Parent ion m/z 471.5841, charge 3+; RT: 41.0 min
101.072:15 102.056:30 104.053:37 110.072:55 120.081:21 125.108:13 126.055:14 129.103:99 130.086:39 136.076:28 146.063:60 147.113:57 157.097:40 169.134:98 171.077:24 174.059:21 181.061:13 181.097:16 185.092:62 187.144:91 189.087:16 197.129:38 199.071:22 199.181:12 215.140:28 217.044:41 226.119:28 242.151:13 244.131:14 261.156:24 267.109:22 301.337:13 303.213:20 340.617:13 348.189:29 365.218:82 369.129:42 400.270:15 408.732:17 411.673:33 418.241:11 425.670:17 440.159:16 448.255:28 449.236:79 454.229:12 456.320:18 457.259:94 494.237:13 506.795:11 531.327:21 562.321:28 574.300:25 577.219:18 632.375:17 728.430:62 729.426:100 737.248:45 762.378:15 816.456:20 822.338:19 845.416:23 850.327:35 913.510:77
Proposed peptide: ESSPVPSPTLDRK
Est. probability: 0.99
Formula: C60H101N17O22
Matched intensity: 35%
Cleavages seen: 9 of 12
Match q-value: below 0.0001
Protein match: Spectrin beta chain, non-erythrocytic 1 (Sptbn1, Q62261)
Position in protein: 2162-2174
Taxon: Mus musculus
Neutral mass: 1411.730 Da
Annotated peaks:
mz,ion
729.43,y(6)
129.10,y(1)-H2O
457.26,y(8)++
365.22,y(6)++
913.51,y(8)
147.11,y(1)
130.09,y(1)-NH3
102.06,a(1)
448.26,y(8)-H2O++
199.07,b(2)-H2O
531.33,y(4)
303.21,y(2)
816.46,y(7)
408.73,y(7)++
632.38,y(5)
189.09,a(2)
418.24,y(3)
506.80,y(9)++

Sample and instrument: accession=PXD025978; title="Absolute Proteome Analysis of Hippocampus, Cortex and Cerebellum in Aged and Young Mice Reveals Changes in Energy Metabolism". Organism: Mus musculus. Conditions of this sample: strain: C57BL/10J; extract: SDS lysate, MED FASP LysC and trypsin digest. Proteolysis was carried out with trypsin. Fragmentation: HCD; instrument: Q Exactive HF.